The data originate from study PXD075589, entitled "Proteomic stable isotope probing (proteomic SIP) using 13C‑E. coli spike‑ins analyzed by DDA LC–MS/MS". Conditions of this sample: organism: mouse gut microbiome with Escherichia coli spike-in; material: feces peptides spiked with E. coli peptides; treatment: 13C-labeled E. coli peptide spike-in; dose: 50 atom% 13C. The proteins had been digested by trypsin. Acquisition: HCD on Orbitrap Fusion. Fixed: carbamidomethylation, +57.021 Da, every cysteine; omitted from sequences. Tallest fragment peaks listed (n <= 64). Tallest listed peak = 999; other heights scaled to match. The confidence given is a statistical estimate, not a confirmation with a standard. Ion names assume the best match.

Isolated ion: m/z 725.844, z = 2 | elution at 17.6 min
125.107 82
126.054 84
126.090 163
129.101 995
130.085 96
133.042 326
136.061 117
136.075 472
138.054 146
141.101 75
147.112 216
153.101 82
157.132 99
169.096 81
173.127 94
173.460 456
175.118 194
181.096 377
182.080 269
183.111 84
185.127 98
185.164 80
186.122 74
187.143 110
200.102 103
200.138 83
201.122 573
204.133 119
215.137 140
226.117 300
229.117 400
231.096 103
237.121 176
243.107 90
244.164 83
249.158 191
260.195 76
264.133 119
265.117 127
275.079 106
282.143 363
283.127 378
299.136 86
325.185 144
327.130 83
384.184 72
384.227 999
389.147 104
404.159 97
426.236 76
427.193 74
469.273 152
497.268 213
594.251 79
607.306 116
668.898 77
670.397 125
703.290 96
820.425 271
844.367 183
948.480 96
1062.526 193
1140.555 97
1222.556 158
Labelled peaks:
133.042 immonium C(cam)
136.075 immonium Y
182.080 y1
201.122 a2
229.117 b2
265.117 y2-H2O
283.127 y2
325.185 int PQV
389.147 b3
607.306 y5
820.425 y7
844.367 b7
948.480 y8
1062.526 y9
1222.556 y10
Assignment: VECNQGRPQVTY (99%)
Mods: only the fixed ones | Calculated mass: 1449.6671 Da | Bond coverage: 7 of 11 | Observed mass: 1449.673 Da | Stretches of unproven order: V1-E2, G6-R7, P8-V10